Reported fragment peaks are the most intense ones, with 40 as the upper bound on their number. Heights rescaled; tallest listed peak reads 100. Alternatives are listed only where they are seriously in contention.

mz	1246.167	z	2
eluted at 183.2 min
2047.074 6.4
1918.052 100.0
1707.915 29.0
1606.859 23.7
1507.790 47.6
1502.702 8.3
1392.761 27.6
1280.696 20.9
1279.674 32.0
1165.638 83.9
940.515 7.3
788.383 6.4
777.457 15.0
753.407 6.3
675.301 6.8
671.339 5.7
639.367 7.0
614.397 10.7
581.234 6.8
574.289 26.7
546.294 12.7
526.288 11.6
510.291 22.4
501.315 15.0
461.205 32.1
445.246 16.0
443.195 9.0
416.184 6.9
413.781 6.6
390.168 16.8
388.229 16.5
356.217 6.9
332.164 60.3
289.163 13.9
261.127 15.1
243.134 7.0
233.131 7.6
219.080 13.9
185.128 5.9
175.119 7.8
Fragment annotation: [(175.119, "y1"), (289.163, "y2"), (388.229, "y3"), (501.315, "y4"), (614.397, "y5"), (777.457, "y6"), (940.515, "y7"), (1165.638, "y9"), (1279.674, "y10"), (1392.761, "y11"), (1507.790, "y12"), (1606.859, "y13"), (1707.915, "y14"), (1918.052, "y16"), (2047.074, "y17"), (185.128, "b2"), (332.164, "b3"), (445.246, "b4"), (574.289, "b5"), (671.339, "b6"), (510.291, "b5-CH4SO"), (546.294, "a5"), (219.080, "internal AM[Oxidation]"), (233.131, "internal M[Oxidation]L-CO"), (243.134, "internal LE"), (261.127, "internal M[Oxidation]L"), (390.168, "internal M[Oxidation]LE"), (461.205, "internal AM[Oxidation]LE"), (526.288, "internal PLTVD"), (639.367, "internal PLTVDL")]
Potential peptides: {"IAM[Oxidation]LEPLTVDLNPQYYLLVNR": "high, 99%"}
Theoretical neutral mass: 2490.3192 Da | Bonds covered: 18 of 20 | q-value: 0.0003 | Source protein: KIF-binding protein (KIFBP, Q96EK5)

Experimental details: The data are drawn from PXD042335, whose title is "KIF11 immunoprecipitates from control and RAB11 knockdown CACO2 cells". Sample species: Homo sapiens. The study maps proteins associated with the motor protein KIF11 in intestinal epithelial Caco2 cells with or without RAB11 knockdown. KIF11 was immunoprecipitated from control and RAB11 knockdown cells, and no-antibody immunoprecipitations served as background controls. Sample conditions: strain: Caco2; material: cell lysate immunoprecipitate; genotype: RAB11 knockdown; treatment: anti-KIF11 immunoprecipitation. The protease here was trypsin. Acquisition details: instrument Q Exactive HF, fragmentation HCD.